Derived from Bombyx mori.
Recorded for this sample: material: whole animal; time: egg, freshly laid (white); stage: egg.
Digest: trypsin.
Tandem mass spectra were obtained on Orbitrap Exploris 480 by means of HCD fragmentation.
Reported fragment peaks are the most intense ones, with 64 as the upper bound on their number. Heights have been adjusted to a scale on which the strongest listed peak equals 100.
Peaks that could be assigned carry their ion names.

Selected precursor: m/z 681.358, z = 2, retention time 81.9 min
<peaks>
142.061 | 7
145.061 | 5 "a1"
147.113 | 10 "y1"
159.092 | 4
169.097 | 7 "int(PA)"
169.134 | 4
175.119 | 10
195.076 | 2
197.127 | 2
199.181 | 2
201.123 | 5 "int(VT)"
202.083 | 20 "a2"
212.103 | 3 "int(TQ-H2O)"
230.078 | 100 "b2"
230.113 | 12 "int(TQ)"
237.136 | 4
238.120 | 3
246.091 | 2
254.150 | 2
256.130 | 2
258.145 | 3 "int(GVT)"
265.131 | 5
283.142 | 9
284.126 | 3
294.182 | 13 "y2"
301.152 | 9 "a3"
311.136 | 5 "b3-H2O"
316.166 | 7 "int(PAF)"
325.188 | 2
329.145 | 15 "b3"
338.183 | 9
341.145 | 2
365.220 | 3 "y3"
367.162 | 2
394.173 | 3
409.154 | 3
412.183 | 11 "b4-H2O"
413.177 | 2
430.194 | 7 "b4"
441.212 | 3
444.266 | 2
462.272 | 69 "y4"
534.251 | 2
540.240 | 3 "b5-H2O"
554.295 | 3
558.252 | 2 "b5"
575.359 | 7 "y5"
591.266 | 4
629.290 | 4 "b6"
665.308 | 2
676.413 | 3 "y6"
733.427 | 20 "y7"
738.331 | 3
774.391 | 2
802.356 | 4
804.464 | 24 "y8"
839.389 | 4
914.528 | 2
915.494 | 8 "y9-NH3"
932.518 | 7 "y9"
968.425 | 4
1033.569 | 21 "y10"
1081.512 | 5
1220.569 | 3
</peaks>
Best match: (cam)-DGVTQAGTLPAFK
Estimated probability: 0.60
Next best: D(cam)GVTQAGTLPAFK (confidence 0.10)